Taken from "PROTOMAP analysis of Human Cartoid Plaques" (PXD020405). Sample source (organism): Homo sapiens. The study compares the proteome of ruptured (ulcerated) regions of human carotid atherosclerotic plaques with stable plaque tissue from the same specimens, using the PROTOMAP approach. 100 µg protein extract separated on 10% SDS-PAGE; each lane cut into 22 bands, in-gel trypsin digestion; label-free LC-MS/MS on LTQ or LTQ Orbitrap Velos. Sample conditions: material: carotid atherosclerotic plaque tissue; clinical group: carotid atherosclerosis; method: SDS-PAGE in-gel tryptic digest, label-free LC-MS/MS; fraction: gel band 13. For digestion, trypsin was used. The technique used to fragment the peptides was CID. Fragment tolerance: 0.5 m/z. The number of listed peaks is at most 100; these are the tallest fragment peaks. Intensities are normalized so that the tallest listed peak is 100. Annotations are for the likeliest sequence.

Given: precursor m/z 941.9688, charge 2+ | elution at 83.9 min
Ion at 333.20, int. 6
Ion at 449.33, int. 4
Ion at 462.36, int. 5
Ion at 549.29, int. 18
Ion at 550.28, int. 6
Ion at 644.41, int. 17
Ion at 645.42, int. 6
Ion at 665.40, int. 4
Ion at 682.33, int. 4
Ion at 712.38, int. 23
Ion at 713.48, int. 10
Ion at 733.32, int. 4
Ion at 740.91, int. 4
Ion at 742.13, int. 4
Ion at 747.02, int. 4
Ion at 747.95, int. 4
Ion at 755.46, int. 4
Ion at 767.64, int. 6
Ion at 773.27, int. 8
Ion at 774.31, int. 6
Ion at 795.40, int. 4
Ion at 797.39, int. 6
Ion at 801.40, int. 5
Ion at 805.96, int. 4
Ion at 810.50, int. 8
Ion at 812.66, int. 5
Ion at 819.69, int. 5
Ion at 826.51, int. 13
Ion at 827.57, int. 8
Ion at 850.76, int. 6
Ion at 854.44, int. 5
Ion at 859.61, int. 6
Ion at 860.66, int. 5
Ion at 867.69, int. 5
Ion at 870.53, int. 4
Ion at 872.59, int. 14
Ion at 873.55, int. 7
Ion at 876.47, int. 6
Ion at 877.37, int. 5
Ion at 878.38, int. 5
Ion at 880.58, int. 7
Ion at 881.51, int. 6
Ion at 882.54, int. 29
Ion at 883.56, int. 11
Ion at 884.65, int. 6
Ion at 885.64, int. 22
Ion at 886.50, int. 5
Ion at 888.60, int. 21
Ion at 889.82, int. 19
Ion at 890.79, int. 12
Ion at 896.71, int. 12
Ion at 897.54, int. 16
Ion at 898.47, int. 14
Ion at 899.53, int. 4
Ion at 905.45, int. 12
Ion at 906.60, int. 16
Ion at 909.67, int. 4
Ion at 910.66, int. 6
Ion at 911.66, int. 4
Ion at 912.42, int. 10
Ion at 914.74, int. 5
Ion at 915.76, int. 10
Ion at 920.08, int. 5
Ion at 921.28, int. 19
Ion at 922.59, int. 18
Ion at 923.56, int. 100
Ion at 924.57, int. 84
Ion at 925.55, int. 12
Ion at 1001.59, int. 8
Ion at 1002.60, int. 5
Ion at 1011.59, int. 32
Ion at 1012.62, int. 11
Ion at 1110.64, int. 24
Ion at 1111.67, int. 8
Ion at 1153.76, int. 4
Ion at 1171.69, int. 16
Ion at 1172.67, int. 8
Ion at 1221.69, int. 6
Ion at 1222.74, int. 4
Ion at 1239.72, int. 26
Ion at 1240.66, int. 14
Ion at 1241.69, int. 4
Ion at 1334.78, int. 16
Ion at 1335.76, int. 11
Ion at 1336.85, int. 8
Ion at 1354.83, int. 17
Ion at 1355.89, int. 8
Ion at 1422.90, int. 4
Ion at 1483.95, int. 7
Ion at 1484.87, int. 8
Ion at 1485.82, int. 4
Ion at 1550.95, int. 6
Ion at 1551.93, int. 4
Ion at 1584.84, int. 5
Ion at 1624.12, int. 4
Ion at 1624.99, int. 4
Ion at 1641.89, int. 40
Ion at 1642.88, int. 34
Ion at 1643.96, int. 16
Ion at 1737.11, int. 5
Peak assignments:
* 333.20 = y3 +SVK
* 462.36 = y4 +E
* 549.29 = y5 +S
* 712.38 = y6 +Y
* 882.54 = y7 +K(+42.01)
* 1011.59 = y8 +E
* 1110.64 = y9 +V
* 1239.72 = y10 +E
* 1354.83 = y11 +D
* 1584.84 = y13 +TE
* 1641.89 = y14 +G
* 885.64 = y15++ +K
* 644.41 = b6
* 872.59 = b8 +EV
* 1001.59 = b9 +E
* 1171.69 = b10 +K(+42.01)
* 1334.78 = b11 +Y
* 1550.95 = b13 +SE
* 1221.69 = y10-H2O
* 755.46 = b7-H2O
* 854.44 = b8-H2O
* 1153.76 = b10-H2O
* 550.28 = y5 iso1
* 645.42 = b6 iso1
* 713.48 = y6 iso1
* 873.55 = b8 iso1
* 883.56 = y7 iso1
* 1002.60 = b9 iso1
* 1012.62 = y8 iso1
* 1111.67 = y9 iso1
* 1172.67 = b10 iso1
* 1240.66 = y10 iso1
* 1335.76 = b11 iso1
* 1355.89 = y11 iso1
* 1551.93 = b13 iso1
* 1642.88 = y14 iso1
Sequence: LKGTEDEVEK(+42.01)YSESVK
Certainty: 90%
Mods: acetylation on K10
Theoretical neutral mass: 1881.9208 Da
Share of listed intensity explained: 43%
Backbone bonds with an ion: 12 of 15
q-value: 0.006
Protein match: Tropomyosin beta chain (TPM2, P07951)
Precursor neutral mass: 1881.923 Da
Residues the ladder does not order: T4-E5, S14-K16